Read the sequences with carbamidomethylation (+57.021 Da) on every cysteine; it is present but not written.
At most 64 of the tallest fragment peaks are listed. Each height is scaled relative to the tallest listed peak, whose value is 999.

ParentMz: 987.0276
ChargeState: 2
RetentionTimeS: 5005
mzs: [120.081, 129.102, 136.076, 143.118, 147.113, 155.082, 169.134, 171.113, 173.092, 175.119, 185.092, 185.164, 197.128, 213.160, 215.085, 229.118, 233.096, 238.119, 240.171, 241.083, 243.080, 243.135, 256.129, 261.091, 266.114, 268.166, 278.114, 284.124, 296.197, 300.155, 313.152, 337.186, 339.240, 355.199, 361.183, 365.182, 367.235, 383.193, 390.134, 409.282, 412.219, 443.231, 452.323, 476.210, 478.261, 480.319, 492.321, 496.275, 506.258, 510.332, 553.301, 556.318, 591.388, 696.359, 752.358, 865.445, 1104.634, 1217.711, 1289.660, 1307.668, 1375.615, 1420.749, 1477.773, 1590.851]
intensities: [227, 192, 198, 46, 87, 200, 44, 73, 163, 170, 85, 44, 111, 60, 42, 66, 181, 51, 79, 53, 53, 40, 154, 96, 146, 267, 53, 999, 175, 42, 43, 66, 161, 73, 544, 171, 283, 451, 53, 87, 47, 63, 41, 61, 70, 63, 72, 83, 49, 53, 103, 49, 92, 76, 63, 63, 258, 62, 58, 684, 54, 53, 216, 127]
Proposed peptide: (+26)-EQVLGLPTMLIYIDGER
Posterior probability: 80%
Neutral mass: 1972.041 Da
Peaks accounted for: 284.12 b2, 1307.67 y11, 361.18 y3, 383.19 b3, 268.17 internal-GLP, 1477.77 y13, 136.08 Imm-Y, 233.10 internal-TM, 365.18 b3-H2O, 175.12 y1, 256.13 a2, 266.11 b2-H2O, 1590.85 y14, 553.30 b5, 496.28 b4, 171.11 internal-LG, 355.20 a3, 229.12 internal-ID, 865.45 y7, 752.36 y6, 443.23 internal-LPTM, 476.21 y4, 213.16 internal-VL, 1289.66 y11-H2O, 1420.75 y12, 556.32 internal-PTMLI, 143.12 internal-LG-CO, 185.16 internal-VL-CO, 215.09 internal-TM-H2O

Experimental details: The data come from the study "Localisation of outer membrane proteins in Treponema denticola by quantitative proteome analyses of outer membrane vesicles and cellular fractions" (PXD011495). The sample comes from Treponema denticola ATCC 35405. The sample: strain: ATCC 35405. Cleaved with trypsin. For these measurements the instrument was Q Exactive and fragmentation was done by HCD.